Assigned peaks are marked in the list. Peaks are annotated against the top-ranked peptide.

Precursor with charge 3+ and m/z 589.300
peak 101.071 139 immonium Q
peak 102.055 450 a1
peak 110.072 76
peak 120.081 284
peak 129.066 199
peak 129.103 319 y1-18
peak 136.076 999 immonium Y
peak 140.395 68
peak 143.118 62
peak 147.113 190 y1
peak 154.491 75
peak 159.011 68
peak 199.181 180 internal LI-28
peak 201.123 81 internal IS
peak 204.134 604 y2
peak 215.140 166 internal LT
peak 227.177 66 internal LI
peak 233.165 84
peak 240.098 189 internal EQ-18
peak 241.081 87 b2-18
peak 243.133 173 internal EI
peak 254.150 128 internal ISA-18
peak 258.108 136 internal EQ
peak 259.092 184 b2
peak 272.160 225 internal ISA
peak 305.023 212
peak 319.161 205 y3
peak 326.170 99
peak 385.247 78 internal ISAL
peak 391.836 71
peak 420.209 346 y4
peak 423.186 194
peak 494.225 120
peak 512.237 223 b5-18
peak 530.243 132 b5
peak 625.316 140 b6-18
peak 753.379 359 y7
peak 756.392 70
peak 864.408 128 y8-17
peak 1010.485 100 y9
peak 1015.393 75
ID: EEISALIEQYGLTDGK, 0.99
PTMs: none
Intensity explained: 77%
Cleavages seen: 8 of 15
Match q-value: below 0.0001
Observed mass: 1764.878 Da
Order not fixed by the main ion series: I3-A5, E8-Q9, Y10-L12

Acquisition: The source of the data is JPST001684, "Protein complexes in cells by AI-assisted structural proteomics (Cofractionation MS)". Sample source (organism): Bacillus subtilis subsp. subtilis str. 168. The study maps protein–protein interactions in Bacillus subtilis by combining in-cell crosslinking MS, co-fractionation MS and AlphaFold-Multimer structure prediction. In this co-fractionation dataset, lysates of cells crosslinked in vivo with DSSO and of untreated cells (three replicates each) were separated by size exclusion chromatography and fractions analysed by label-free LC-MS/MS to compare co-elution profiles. Conditions of this sample: strain: 168. Proteolysis was carried out with trypsin. Mass spectrometer: Q Exactive.